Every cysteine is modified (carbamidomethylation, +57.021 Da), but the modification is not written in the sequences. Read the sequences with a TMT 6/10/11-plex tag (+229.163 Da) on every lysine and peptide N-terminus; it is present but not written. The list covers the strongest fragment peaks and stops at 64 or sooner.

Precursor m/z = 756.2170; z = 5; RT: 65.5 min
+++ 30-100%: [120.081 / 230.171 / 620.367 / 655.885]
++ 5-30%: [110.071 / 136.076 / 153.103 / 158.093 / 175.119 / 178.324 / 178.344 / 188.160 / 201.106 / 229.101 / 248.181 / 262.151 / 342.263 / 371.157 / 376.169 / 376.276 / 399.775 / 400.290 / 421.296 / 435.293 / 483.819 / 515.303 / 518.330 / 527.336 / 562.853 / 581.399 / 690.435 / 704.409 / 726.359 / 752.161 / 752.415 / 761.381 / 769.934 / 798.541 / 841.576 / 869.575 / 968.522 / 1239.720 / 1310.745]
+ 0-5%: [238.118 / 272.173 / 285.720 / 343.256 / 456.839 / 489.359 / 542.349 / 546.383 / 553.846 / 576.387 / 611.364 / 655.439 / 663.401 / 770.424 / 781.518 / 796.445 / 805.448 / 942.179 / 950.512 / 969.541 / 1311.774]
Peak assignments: 376.276: y1 +K | 489.359: y2 +L | 576.387: y3 +S | 690.435: y4 +N | 805.448: y5 +D | 968.522: y6 +Y | 663.401: y7++ +K | 796.445: y9++ +HE | 798.541: b5 | 399.775: b5++ | 869.575: b6 +A | 435.293: b6++ | 483.819: b7++ +P | 527.336: b8++ +S | 562.853: b9++ +A | 1239.720: b10 +D | 620.367: b10++ | 1310.745: b11 +A | 655.885: b11++ | 704.409: b12++ +P | 769.934: b13++ +M | 950.512: y6-H2O | 581.399: b3-NH3 | 781.518: b5-NH3 | 518.330: b8-H2O++ | 553.846: b9-H2O++ | 611.364: b10-H2O++ | 201.106: internal-PM-CO | 229.101: internal-PM | 371.157: internal-PSAD | 376.169: internal-PMF | 110.071: imm. H | 120.081: imm. F | 136.076: imm. Y | 230.171: intact tag
Rank 1: RVIISAPSADAPMFVMGVNHEKYDNSLK
How sure: almost certain
Mods: only the fixed ones
Molecular formula: C160[13C]12H277N40[15N]3O47S2
Calculated monoisotopic mass: 3776.0362 Da
Neutral mass: 3776.049 Da
Stretches of unproven order: R1-S5, F14-N19, H20-E21

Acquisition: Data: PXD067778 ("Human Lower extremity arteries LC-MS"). The sample was prepared from Homo sapiens. Sample conditions: material: lower extremity artery. Protease used: trypsin. Instrument: TripleTOF 5600; fragmentation: HCD.